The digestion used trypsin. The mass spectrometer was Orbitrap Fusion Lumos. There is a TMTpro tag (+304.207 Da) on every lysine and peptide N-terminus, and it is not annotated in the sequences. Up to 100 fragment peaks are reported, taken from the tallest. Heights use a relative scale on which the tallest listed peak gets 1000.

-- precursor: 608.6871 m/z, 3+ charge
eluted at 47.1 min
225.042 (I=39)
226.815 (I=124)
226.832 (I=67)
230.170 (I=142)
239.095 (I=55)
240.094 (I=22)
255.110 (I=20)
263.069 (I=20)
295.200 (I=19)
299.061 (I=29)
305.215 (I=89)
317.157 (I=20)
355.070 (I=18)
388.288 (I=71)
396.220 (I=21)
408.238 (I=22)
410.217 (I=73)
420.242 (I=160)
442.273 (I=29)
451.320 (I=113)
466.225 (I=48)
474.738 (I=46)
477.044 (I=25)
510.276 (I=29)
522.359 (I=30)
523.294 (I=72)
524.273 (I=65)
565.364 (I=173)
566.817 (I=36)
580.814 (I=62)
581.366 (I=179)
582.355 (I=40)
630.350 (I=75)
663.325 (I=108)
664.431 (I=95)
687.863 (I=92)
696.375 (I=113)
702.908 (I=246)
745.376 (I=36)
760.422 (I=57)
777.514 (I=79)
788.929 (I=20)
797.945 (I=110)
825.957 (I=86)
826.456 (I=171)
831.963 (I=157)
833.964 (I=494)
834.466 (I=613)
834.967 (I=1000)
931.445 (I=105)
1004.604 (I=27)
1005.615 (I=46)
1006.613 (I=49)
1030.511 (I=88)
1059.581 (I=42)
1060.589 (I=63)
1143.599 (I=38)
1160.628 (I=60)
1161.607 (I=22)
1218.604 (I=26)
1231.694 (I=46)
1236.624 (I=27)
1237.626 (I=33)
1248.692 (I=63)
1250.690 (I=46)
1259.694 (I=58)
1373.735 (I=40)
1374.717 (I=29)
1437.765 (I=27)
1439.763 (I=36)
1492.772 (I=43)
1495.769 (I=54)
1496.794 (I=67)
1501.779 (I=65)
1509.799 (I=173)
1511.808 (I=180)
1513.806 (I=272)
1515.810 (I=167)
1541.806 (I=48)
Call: DQDREVLVNK 99%
Matched intensity: 28%; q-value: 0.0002; Stretches of unproven order: Q2-D3
Annotated peaks: 451.320 y1; 565.364 y2; 664.431 y3; 777.514 y4; 1005.615 y6; 581.366 y7^2; 702.908 y9^2; 420.242 b1; 663.325 b3; 410.217 b4^2; 474.738 b5^2; 524.273 b6^2; 1160.628 b7; 580.814 b7^2; 1259.694 b8; 630.350 b8^2; 1373.735 b9; 931.445 b5-17; 466.225 b5-17^2; 1030.511 b6-17; 1143.599 b7-17; 1231.694 a8; 305.215 tag ion; 1006.613 y6 M+1